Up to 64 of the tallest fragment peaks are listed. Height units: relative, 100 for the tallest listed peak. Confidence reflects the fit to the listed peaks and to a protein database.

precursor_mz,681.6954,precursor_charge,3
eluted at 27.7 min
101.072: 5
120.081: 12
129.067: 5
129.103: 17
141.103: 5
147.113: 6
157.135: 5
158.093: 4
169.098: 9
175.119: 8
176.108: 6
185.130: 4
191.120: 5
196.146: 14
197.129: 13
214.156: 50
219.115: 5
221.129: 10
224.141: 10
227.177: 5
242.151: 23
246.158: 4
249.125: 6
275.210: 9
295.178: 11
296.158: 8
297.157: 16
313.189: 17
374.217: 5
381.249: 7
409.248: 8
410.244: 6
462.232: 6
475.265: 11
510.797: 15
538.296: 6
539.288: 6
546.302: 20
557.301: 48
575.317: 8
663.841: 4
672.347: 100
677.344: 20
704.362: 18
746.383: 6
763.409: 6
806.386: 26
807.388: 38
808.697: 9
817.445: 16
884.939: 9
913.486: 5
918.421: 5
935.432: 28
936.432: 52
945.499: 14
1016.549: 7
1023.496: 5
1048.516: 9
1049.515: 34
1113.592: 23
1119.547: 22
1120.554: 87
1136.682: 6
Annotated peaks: 147.113 = y1, 275.210 = y2, 510.797 = y8++, 763.409 = y12++, 219.115 = b2, 1023.496 = b9, 1120.554 = b10, 884.939 = b15++, 129.103 = y1-H2O, 191.120 = a2, 120.081 = Imm-F
Assignment: FAAEVKDFDPTRYIDKK, 90%
Modified residues: none
Formula: C94H143N23O28
Calculated monoisotopic mass: 2042.0473 Da
Explained intensity: 18%
Backbone bonds with an ion: 6 of 16
Protein match: 3-oxoacyl-[acyl-carrier-protein] synthase 2 (SAMN02745219_01232, A0A1M6EKQ5)

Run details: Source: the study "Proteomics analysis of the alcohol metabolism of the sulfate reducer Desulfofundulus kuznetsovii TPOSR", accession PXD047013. Sample species: Desulfofundulus sp. TPOSR. Proteolysis: trypsin. MS/MS on Orbitrap Exploris 480, fragmentation by HCD.